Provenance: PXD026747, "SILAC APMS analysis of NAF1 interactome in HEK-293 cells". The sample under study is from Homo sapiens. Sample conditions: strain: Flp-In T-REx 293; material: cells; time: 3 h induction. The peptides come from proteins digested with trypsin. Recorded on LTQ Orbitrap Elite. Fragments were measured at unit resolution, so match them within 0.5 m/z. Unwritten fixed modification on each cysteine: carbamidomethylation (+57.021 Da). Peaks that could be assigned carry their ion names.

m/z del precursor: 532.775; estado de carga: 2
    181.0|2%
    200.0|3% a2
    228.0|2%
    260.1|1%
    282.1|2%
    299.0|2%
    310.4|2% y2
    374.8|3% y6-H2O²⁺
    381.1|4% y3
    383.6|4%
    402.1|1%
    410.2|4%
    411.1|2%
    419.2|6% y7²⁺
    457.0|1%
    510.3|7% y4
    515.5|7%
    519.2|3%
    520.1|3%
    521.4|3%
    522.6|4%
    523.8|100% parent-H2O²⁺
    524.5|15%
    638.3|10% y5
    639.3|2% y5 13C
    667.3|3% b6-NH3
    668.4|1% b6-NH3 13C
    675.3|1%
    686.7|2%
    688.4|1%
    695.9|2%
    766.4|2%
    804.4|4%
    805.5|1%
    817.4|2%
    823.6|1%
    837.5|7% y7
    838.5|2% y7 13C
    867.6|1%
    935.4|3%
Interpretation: QVAQQEAER[Label:13C(6)]
Confidence: 99%
Modified residues: a heavy SILAC label on R9
Monoisotopic mass: 1063.5354 Da
Bonds covered: 5 of 8
From protein: Prohibitin 1 (PHB1, P35232)
Order taken from the database: Q1-V2, A3-Q4, E8-R9